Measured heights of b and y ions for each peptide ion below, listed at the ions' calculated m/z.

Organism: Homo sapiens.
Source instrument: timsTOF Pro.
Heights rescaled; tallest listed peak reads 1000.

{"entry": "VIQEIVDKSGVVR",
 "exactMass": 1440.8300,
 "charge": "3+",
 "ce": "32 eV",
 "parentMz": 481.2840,
 "masses": [1101.626,972.584,925.535,859.500,760.431,645.404,517.309,430.277,430.253,380.719],
 "heights": [84,710,374,617,673,467,841,1000,505,103],
 "ion": ["y10","y9","b8","y8","y7","y6","y5","y4","y8 2+","y7 2+"]}

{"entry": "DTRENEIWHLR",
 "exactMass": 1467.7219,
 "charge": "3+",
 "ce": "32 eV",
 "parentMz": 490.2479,
 "masses": [853.468,745.311,724.425,677.355,616.269,611.341,502.226,484.259,425.262,308.638,288.203],
 "heights": [265,1000,357,541,260,322,352,403,393,561,515],
 "ion": ["y6","b6","y5","y10 2+","b5","y4","b4","y7 2+","y3","b5 2+","y2"]}

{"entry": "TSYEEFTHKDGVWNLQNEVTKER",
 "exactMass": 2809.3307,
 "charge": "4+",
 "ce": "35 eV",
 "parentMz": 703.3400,
 "masses": [1003.517,875.458,761.415,708.865,648.281,632.373,558.804,533.304,502.262,432.257],
 "heights": [559,409,850,709,839,753,419,893,1000,785],
 "ion": ["y8","y7","y6","y11 2+","b11 2+","y5","y9 2+","y4","y8 2+","y3"]}

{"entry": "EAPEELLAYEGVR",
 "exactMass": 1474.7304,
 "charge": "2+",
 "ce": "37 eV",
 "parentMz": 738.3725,
 "masses": [1275.658,1178.605,1049.563,920.520,853.430,807.436,782.393,694.352,669.309,623.315,556.225,460.251,427.182,298.140],
 "heights": [203,280,343,315,161,545,378,1000,916,336,413,615,427,581],
 "ion": ["y11","y10","y9","y8","b8","y7","b7","y6","b6","y5","b5","y4","b4","b3"]}

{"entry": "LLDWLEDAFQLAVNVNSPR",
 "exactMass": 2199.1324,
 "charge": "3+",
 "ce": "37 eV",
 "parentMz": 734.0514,
 "masses": [1097.606,969.548,856.464,785.426,770.408,686.358,641.366,572.315,473.247,342.202],
 "heights": [570,385,148,259,489,622,1000,504,415,607],
 "ion": ["y10","y9","y8","y7","b6","y6","b5","y5","y4","b3"]}

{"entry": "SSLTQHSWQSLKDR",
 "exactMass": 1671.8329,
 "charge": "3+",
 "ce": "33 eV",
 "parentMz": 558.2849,
 "masses": [1156.586,1019.527,932.495,749.892,749.868,746.416,741.353,693.350,642.826,618.357,578.797,531.325,517.262,510.267,464.220,418.241,389.203],
 "heights": [636,470,879,712,636,492,545,1000,977,780,697,712,674,795,765,515,629],
 "ion": ["y9","y8","y7","y12 2+","b13 2+","y6","b7","y11 2+","y10 2+","y5","y9 2+","y4","b5","y8 2+","b8 2+","y3","b4"]}

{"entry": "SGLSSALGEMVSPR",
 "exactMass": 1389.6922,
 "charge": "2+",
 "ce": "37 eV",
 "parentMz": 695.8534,
 "masses": [1133.562,1119.535,959.498,888.461,775.377,718.355,589.313,359.204],
 "heights": [694,500,514,361,1000,778,125,278],
 "ion": ["y11","b12","y9","y8","y7","y6","y5","y3"]}

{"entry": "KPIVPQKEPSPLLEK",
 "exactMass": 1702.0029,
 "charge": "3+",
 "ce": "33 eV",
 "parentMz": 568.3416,
 "masses": [1168.657,1040.599,920.556,783.461,663.419,599.376,460.782,438.307],
 "heights": [452,95,437,548,444,690,1000,508],
 "ion": ["y10","y9","b8","y7","b6","y5","b8 2+","b4"]}

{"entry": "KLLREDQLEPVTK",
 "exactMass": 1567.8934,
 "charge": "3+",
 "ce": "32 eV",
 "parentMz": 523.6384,
 "masses": [1214.638,1125.626,996.584,883.500,755.441,720.906,686.408,664.364,640.414,563.317,498.795,444.282,347.229,242.186],
 "heights": [625,577,423,558,808,961,471,606,750,1000,664,664,529,115],
 "ion": ["y10","b9","b8","b7","b6","y12 2+","y6","y11 2+","b5","b9 2+","b8 2+","y4","y3","b2"]}

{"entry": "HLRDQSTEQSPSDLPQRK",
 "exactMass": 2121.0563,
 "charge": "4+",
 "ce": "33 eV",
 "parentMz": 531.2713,
 "masses": [967.459,940.521,843.468,838.417,756.436,741.334,737.369,650.337,641.409,591.779,528.325,522.278,484.233,419.712,407.251,369.188],
 "heights": [256,244,344,311,256,478,483,483,533,683,817,395,561,667,395,1000],
 "ion": ["b8","y8","y7","b7","y6","b13 2+","b6","b5","y5","b10 2+","y4","b4","b8 2+","b7 2+","b3","b6 2+"]}

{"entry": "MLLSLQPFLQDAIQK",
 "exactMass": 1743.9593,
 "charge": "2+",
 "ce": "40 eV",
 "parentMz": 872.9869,
 "masses": [1470.802,1387.758,1300.726,1187.642,1059.583,1043.596,930.512,783.443,702.378,686.391,574.320,445.248,388.255,358.216],
 "heights": [517,450,220,1000,604,626,648,561,670,692,692,714,846,659],
 "ion": ["b13","y12","y11","y10","y9","b9","b8","b7","y6","b6","y5","b4","y3","b3"]}

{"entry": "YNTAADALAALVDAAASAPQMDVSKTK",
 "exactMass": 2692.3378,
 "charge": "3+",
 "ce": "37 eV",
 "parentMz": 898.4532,
 "masses": [1660.818,1208.623,1158.099,1122.581,1033.535,1029.549,962.458,820.384,760.375,707.299,636.262,521.235,379.161],
 "heights": [47,461,262,1000,173,513,340,351,754,325,241,660,309],
 "ion": ["b18","y25 2+","y24 2+","y23 2+","y9","y21 2+","b10","b8","y15 2+","b7","b6","b5","b3"]}

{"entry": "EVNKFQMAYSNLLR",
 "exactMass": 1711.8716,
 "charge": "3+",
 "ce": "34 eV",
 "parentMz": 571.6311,
 "masses": [1242.630,967.503,948.461,836.462,765.425,746.383,742.888,713.345,618.325,602.362,556.266,515.330,471.256,401.287,383.216,288.203],
 "heights": [542,55,348,512,988,1000,408,299,835,713,421,634,463,848,323,506],
 "ion": ["y10","y8","b8","y7","y6","b6","y12 2+","b12 2+","b5","y5","b9 2+","y4","b4","y3","y6 2+","y2"]}